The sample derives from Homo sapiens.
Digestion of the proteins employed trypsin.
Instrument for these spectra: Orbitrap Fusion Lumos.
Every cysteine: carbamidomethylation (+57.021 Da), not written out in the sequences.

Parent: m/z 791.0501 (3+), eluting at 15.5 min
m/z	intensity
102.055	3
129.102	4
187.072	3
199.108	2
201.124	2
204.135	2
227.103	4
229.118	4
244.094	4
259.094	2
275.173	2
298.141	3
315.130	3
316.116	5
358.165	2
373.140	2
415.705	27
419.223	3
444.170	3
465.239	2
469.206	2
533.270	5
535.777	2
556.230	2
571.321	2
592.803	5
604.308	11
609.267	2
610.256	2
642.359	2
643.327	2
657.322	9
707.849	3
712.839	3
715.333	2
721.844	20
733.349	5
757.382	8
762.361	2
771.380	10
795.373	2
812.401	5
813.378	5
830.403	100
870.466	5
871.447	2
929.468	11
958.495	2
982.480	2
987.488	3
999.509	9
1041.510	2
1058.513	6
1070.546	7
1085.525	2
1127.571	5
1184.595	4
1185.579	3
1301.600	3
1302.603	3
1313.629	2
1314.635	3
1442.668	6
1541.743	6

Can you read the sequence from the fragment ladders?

The precursor has m/z 791.0501 and charge 3+, which gives a neutral mass of 2370.128 Da.

y series, read from the C-terminus, starting from water plus a proton (19.018):
y2 204.135: +185.117 = maybe G + K; order not shown
y3 275.173: +71.038 = A
y5 419.223: +144.050 = maybe G + S; order not shown
y6 533.270: +114.047 = N
y7 604.308: +71.038 = A
y8 733.349: +129.041 = E
y9 830.403: +97.054 = P
y10 929.468: +99.065 = V
y11 1058.513: +129.045 = E
y ion 1301.600: +243.087 = maybe D + Q, or E + N, or G + W; order not shown
Gap from the last y ion to MH+: 1069.54 = an open gap

b ladder, read from the N-terminal end, beginning with a proton (1.007):
b ion 571.321: +570.314 = an open gap
b ion 642.359: +71.038 = A
b ion 757.382: +115.023 = D
b ion 870.466: +113.084 = L/I
b ion 999.509: +129.043 = E
b ion 1070.546: +71.037 = A
b ion 1127.571: +57.025 = G
b ion 1184.595: +57.024 = G
b ion 1313.629: +129.034 = E
b ion 1442.668: +129.039 = E
b ion 1541.743: +99.075 = V

Together the steps give <gap 570.314>ADLEAGGEEVPEAN<gap 144.050>A<gap 185.117>, with each open stretch written as its mass. Each L may be isoleucine.

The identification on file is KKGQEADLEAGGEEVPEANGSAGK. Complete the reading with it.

570.314 = KKGQE (calculated 570.313)
144.050 = GS (calculated 144.053)
185.117 = GK (calculated 185.116)
Whole peptide: calculated 2370.130 Da, measured 2370.128.

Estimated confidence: secure, 99%
Fragment ions:
- y2, 204.135
- y3, 275.173
- y5, 419.223
- y6, 533.270
- y7, 604.308
- y8, 733.349
- y9, 830.403
- y9++, 415.705
- y10, 929.468
- y10++, 465.239
- y11, 1058.513
- y14, 1301.600
- b2++, 129.102
- b5, 571.321
- b6, 642.359
- b7, 757.382
- b8, 870.466
- b9, 999.509
- b10, 1070.546
- b10++, 535.777
- b11, 1127.571
- b12, 1184.595
- b12++, 592.803
- b13, 1313.629
- b13++, 657.322
- b14, 1442.668
- b14++, 721.844
- b15, 1541.743
- b15++, 771.380
- y8-H2O, 715.333
- y9-H2O, 812.401
- y9-NH3, 813.378
- b9-NH3, 982.480
- b14-H2O++, 712.839
- b15-H2O++, 762.361
- int. AD, 187.072
- int. PE-CO, 199.108
- int. DL-CO, 201.124
- int. PE, 227.103
- int. DL, 229.118
- int. GGE, 244.094
- int. EE, 259.094
- int. PEA, 298.141
- int. GQE, 315.130
- int. EAD, 316.116
- int. DLE, 358.165
- int. PEANG, 469.206
- imm. E, 102.055
- y14 isotope, 1302.603
- b13 isotope, 1314.635